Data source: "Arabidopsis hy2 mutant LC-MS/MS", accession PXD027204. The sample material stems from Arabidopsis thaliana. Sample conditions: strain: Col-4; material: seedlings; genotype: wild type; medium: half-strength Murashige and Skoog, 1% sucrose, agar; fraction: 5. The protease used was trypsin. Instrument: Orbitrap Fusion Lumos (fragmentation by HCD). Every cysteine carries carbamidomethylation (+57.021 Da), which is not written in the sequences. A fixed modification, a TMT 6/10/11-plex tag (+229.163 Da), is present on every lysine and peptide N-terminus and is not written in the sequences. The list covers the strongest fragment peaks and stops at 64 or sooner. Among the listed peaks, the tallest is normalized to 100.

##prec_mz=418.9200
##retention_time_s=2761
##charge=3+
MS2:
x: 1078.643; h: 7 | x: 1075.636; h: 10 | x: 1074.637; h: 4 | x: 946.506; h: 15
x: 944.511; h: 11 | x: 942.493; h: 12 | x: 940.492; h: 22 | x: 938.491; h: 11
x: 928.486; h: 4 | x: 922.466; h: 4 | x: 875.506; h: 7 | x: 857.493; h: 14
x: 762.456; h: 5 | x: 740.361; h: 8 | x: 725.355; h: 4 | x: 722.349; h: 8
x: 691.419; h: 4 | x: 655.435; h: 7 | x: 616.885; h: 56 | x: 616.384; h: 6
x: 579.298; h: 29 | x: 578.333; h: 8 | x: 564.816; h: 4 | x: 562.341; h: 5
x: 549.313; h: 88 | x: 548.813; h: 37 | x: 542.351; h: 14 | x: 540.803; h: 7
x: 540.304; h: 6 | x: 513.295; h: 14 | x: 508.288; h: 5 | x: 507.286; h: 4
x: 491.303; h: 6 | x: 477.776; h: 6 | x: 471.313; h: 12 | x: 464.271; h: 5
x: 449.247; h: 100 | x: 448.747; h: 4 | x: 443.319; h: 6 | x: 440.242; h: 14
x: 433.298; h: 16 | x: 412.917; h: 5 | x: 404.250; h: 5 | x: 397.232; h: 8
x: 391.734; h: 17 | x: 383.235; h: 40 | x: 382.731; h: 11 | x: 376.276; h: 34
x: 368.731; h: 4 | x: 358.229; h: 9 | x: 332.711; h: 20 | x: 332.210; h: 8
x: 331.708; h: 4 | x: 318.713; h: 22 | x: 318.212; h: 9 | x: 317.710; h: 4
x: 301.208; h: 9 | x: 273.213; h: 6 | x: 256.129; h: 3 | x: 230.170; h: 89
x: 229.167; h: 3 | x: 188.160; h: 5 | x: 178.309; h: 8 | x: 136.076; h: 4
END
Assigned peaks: y(1) +K 376.28, y(7)++ 477.78, b(1) +A 301.21, b(2) +G 358.23, b(3) +I 471.31, b(4) +A 542.35, b(5) +L 655.44, a(1) 273.21, a(3) 443.32, p-H2O+++ 412.92, intact tag 230.17
ID: AGIALSDK with a sodium ion in place of a proton (+21.982 Da); the site is not settled
Conf.: 0.40
Measured neutral mass: 1253.738 Da